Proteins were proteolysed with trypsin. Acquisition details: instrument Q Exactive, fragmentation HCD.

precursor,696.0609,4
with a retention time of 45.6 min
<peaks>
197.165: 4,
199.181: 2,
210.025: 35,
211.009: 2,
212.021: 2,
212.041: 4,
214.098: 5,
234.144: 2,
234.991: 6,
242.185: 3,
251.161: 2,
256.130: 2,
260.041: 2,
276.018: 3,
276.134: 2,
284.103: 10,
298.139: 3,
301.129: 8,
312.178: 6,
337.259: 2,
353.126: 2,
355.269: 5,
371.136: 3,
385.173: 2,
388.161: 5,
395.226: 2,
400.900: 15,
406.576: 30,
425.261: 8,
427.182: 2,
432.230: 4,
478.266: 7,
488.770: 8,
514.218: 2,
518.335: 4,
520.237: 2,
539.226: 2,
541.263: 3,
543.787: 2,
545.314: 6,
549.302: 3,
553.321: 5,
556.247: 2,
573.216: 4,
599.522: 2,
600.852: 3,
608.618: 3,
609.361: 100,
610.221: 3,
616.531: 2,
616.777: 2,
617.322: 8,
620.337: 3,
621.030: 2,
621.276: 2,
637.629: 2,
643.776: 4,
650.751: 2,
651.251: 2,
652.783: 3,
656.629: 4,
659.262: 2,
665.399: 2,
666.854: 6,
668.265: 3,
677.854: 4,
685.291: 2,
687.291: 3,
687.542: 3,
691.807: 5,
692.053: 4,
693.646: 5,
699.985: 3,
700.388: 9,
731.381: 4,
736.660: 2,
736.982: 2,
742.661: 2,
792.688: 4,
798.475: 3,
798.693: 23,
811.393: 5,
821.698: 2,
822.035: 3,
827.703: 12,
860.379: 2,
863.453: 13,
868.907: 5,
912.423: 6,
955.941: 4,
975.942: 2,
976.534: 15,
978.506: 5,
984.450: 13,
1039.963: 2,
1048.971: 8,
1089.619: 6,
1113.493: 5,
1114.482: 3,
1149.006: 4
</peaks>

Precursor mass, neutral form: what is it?
With 1.00728 as the proton mass, (m/z − 1.00728) × 4 = 2780.214 Da.

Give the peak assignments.
234.14 = y2 +SK, 478.27 = y4 +PF, 549.30 = y5 +A, 620.34 = y6 +A, 543.79 = y10++, 617.32 = y11++ +F, 666.85 = y12++ +V, 731.38 = y13++ +E, 811.39 = y14++ +C(cam), 541.26 = y14+++, 868.91 = y15++ +D, 912.42 = y16++ +S, 608.62 = y16+++, 955.94 = y17++ +S, 637.63 = y17+++, 984.45 = y18++ +G, 656.63 = y18+++, 1048.97 = y19++ +E, 1113.49 = y20++ +E, 742.66 = y20+++, 1149.01 = y21++ +A, 798.69 = y22+++ +P, 827.70 = y23+++ +S, 621.03 = y23++++, 301.13 = b2 +WN, 388.16 = b3 +S, 556.25 = b5 +PA, 685.29 = b6 +E, 975.94 = y18-NH3++, 1039.96 = y19-H2O++, 284.10 = b2-NH3, 371.14 = b3-NH3, 539.23 = b5-NH3, 668.27 = b6-NH3, 691.81 = p-NH3++++, 256.13 = int(SPA), 298.14 = int(PAE), 385.17 = int(SPAE), 427.18 = int(PAEE), 621.28 = y23++++ isotope, 692.05 = p-NH3++++ isotope

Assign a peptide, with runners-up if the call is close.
{"WNSPAEEGSSDC(cam)EVFSKNHAAPFSK": 0.99}